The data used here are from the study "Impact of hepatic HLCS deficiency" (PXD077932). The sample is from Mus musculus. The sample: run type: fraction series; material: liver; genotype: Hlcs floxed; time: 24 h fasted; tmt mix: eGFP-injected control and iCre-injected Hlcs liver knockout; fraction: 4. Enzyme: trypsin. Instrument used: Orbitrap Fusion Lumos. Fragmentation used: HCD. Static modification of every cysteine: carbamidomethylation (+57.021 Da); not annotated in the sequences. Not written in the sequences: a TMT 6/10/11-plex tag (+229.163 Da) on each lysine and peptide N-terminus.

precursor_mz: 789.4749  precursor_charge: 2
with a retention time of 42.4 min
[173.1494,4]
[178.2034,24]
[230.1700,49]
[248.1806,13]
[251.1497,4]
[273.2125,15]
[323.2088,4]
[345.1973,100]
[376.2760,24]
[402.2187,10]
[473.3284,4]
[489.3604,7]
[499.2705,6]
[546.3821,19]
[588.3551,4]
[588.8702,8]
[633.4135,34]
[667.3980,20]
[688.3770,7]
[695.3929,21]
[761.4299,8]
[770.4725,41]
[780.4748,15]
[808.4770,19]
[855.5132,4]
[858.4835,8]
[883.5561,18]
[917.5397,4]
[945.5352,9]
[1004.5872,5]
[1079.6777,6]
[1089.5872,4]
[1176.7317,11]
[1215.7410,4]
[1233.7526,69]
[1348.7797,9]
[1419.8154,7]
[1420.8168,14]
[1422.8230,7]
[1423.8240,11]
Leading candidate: N[+0.9840]GPPVIHSGIK
Posterior probability: 0.99
Alternatives: none found
Modifications: deamidation on N1
Molecular formula: C66[13C]8H122N16[15N]2O19
Theoretical neutral mass: 1576.9343 Da
Precursor error: +0.6 ppm
Backbone bonds with an ion: 9 of 10
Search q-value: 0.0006
Assigned peaks:
[173.1494,4] = ?
[178.2034,24] = ?
[230.1700,49] = whole tag
[248.1806,13] = ?
[251.1497,4] = internal IH
[273.2125,15] = ?
[323.2088,4] = ?
[345.1973,100] = b1
[376.2760,24] = y1
[402.2187,10] = b2
[473.3284,4] = ?
[489.3604,7] = y2
[499.2705,6] = b3
[546.3821,19] = y3
[588.3551,4] = ?
[588.8702,8] = y9(2+)
[633.4135,34] = y4
[667.3980,20] = a5
[688.3770,7] = ?
[695.3929,21] = b5
[761.4299,8] = ?
[770.4725,41] = y5
[780.4748,15] = prec-18(2+)
[808.4770,19] = b6
[855.5132,4] = ?
[858.4835,8] = ?
[883.5561,18] = y6
[917.5397,4] = a7
[945.5352,9] = b7
[1004.5872,5] = ?
[1079.6777,6] = y8
[1089.5872,4] = b9
[1176.7317,11] = y9
[1215.7410,4] = y10-18
[1233.7526,69] = y10
[1348.7797,9] = ?
[1419.8154,7] = ?
[1420.8168,14] = ?
[1422.8230,7] = ?
[1423.8240,11] = ?